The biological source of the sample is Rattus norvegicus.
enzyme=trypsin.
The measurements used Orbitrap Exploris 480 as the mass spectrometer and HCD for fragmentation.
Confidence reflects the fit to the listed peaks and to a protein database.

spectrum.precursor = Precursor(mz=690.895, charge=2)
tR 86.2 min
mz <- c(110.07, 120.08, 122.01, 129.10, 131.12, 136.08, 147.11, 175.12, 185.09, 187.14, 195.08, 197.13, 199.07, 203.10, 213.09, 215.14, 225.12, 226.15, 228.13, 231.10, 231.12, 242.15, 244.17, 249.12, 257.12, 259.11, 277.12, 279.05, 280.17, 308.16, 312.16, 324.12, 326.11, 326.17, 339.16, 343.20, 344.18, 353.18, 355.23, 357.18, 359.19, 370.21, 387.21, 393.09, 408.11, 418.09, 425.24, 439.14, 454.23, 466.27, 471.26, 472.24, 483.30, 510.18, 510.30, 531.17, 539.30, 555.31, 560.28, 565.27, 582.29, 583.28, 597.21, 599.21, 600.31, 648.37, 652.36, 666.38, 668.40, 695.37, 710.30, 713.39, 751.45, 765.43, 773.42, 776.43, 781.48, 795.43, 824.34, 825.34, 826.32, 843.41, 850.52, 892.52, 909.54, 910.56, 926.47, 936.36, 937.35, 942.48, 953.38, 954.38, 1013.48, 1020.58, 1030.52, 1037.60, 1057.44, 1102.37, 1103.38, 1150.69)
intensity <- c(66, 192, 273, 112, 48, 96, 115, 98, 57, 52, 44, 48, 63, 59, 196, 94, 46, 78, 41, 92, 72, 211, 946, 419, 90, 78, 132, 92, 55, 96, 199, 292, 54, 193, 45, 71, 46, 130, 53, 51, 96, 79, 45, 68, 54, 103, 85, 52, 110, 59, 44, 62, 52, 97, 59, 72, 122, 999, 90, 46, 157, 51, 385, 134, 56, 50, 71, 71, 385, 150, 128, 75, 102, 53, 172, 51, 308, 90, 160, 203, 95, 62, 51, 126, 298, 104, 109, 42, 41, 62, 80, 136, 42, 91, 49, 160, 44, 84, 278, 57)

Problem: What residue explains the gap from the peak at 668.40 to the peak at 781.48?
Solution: Peak-to-peak difference 113.08; matches leucine or isoleucine (L/I), residue mass 113.08.

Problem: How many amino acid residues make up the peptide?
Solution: 12 residues.

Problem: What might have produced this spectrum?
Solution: ETLQQLLPVDPK
Chance of being right: 0.99

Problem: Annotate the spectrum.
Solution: y1-H2O+ at 129.10; y1+ at 147.11; a2+ at 203.10; b2-H2O+ at 213.09; y2-H2O+ at 226.15; b2+ at 231.10; y2+ at 244.17; internal PVD at 312.16; b3-H2O+ at 326.17; internal TLQ at 343.20; b3+ at 344.18; internal QLL at 355.23; y3+ at 359.19; internal LQQ at 370.21; internal LPVD at 425.24; b4-H2O+ at 454.23; internal TLQQ at 471.26; b4+ at 472.24; internal LQQL at 483.30; y9-H2O++ at 510.30; y5+ at 555.31; b5-H2O+ at 582.29; y6+ at 668.40; b6-H2O+ at 695.37; y7+ at 781.48; y8-NH3+ at 892.52; y8+ at 909.54; y9-NH3+ at 1020.58; y9+ at 1037.60; y10+ at 1150.69
Further peaks fit a co-eluting peptide: EFC[Methylthio]ENLSADC[Methylthio]R, charge 2, m/z 689.75; its peaks: y1+ at 175.12; b2+ at 277.12; y2+ at 324.12; y3+ at 439.14; y4+ at 510.18; y5+ at 597.21; y6+ at 710.30; y7+ at 824.34; y8+ at 953.38; y9+ at 1102.37